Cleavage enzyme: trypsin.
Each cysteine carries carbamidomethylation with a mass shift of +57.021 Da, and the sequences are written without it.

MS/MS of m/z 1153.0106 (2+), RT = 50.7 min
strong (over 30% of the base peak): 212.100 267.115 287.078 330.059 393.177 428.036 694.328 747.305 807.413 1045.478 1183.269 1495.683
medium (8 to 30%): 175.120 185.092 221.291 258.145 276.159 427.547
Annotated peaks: 276.159 = y2 +EK, 694.328 = y6, 807.413 = y7 +I, 1495.683 = y13, 393.177 = b3 +QTY, 258.145 = y2-H2O
ID: QTYCGSIGAEYMHITSTEEK
Certainty: 0.90
Elemental formula: C97H149N25O36S2
Monoisotopic mass: 2304.0038 Da
Precursor mass error: +1.2 ppm
Backbone bonds with an ion: 5 of 19
Measured neutral mass: 2304.007 Da